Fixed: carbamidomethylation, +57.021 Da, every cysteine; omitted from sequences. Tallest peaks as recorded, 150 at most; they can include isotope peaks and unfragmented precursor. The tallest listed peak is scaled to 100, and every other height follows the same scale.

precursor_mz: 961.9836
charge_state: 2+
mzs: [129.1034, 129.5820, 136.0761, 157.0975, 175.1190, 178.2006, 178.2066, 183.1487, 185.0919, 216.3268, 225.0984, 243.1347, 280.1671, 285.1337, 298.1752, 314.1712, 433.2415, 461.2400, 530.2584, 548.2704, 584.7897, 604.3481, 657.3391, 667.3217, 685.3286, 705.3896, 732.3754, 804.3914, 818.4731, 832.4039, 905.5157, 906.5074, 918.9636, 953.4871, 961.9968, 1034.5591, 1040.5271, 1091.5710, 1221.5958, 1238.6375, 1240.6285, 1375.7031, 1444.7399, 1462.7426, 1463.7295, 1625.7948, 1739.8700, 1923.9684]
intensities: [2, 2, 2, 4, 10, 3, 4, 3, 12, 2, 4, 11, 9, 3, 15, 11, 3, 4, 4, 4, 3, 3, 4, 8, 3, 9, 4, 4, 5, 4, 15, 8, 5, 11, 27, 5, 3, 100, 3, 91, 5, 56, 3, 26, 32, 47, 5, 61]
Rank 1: SPIYSHFGESITGASTIR - 99%
Mods: none
Calculated mass: 1921.9534 Da
Error: -0.4 ppm
Matched intensity: 71%
Neutral mass: 1921.953 Da
Annotated peaks:
  1091.5710 y11+
  1238.6375 y12+
  1375.7031 y13+
  1625.7948 y15+
  1462.7426 y14+
  905.5157 y9+
  298.1752 b3+
  185.0919 b2+
  953.4871 parent-NH3++
  175.1190 y1+
  705.3896 y7+
  280.1671 b3-H2O+
  667.3217 b6-H2O+
  1034.5591 y10+
  818.4731 y8+
  157.0975 a2+
  225.0984 internal SH
  804.3914 y15-H2O++
  657.3391 a6+
  548.2704 b5+
  832.4039 b7+
  530.2584 b5-H2O+
  461.2400 b4+
  604.3481 y6+
  685.3286 b6+
  1221.5958 y12-NH3+
  285.1337 internal HF
  433.2415 a4+
  1444.7399 y14-H2O+
  136.0761 imm. Y

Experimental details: Species in the dataset: Spodoptera frugiperda and Trichoplusia ni. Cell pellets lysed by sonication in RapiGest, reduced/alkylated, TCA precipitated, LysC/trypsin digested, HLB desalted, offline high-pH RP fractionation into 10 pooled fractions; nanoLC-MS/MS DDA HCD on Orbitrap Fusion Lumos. The sample: strain: High Five; material: cells; extract: tryptic peptides, high pH reversed-phase prefractionated; method: MaxQuant Andromeda peak list, HCD FTMS. Proteins were cut into peptides with trypsin. Fragment m/z values are singly charged equivalents where a charge could be assigned, and as recorded otherwise.